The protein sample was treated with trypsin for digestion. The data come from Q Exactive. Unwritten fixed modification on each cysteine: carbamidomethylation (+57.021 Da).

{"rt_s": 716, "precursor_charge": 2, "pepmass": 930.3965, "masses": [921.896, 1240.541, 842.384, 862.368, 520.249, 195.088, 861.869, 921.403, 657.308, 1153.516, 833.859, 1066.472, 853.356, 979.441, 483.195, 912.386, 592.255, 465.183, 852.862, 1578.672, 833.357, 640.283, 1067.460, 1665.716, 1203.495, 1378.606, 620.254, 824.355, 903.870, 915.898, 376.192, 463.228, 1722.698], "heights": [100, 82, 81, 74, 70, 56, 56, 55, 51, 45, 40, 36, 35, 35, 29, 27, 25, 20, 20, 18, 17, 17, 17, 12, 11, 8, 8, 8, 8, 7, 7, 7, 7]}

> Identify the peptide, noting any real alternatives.
HGSGSGHSSSHGQHGSGSGR
Chance of being right: 99%
Runners-up: none found

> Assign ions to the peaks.
- 195.088: b2
- 376.192: y4
- 463.228: y5
- 465.183: b6-H2O
- 483.195: b6
- 520.249: y6
- 592.255: a7
- 620.254: b7
- 640.283: y7-NH3
- 657.308: y7
- 824.355: y18-H2O^2+
- 833.357: y18^2+
- 842.384: y9
- 852.862: y19-H2O^2+
- 853.356: y19-NH3^2+
- 861.869: y19^2+
- 862.368: y19^2+ isotope
- 921.403: precursor-H2O^2+
- 921.896: precursor-NH3^2+
- 979.441: y10
- 1066.472: y11
- 1153.516: y12
- 1203.495: b13
- 1240.541: y13
- 1578.672: y17
- 1665.716: y18

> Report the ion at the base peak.
The signal at m/z 921.896 is annotated precursor-NH3^2+: the whole peptide after loss of ammonia.

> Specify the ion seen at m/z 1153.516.
Assignment for m/z 1153.516: y12, i.e. the last 12 residues (SSHGQHGSGSGR), charge 1+.